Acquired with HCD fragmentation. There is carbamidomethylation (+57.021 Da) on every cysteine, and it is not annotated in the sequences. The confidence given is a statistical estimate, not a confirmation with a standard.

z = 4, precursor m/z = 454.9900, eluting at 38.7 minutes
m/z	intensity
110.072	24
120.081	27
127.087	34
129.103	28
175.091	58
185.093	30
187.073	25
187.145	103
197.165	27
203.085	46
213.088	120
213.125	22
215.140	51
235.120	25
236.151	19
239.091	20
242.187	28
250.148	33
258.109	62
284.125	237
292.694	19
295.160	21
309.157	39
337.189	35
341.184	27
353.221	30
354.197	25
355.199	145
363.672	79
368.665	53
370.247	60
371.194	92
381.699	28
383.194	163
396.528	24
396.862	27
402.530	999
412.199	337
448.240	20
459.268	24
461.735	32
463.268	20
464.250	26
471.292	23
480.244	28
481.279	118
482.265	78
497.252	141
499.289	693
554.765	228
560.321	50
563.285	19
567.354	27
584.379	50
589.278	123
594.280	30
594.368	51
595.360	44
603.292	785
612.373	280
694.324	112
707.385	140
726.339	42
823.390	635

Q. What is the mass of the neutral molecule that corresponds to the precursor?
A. 1815.931 Da, from (m/z − 1.00728) × 4.

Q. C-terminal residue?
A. Arginine (R)

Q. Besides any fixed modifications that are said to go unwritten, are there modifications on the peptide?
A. No.

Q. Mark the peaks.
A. 589.28 -> y5; 726.34 -> y6 +H; 363.67 -> y6²⁺; 823.39 -> y7 +P; 412.20 -> y7²⁺; 461.74 -> y8²⁺ +V; 497.25 -> y9²⁺ +A; 554.77 -> y10²⁺ +D; 603.29 -> y11²⁺ +P; 402.53 -> y11³⁺; 242.19 -> b2 +KL; 370.25 -> b3 +Q; 499.29 -> b4 +E; 250.15 -> b4²⁺; 612.37 -> b5 +L; 353.22 -> b3-NH3; 481.28 -> b4-H2O; 482.27 -> b4-NH3; 594.37 -> b5-H2O; 471.29 -> a4; 584.38 -> a5; 185.09 -> internal PD-CO; 187.07 -> internal DA; 213.09 -> internal PD; 235.12 -> internal PH; 258.11 -> internal QE; 284.13 -> internal PDA; 371.19 -> internal LQE; 383.19 -> internal PDAV; 480.24 -> internal PDAVP; 110.07 -> immonium H

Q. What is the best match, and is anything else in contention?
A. KLQELPDAVPHGEMPR
Chance of being right: 99%
Could also be: none

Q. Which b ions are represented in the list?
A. b2, b3, b4 and b5.

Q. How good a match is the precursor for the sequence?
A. m/z (calc) = 454.9898; error = +0.4 ppm.

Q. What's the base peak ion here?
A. That peak, m/z 402.530, is y11³⁺: the last 11 residues (PDAVPHGEMPR), charge 3+.

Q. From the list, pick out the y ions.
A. y5, y6, y7, y8, y9, y10 and y11.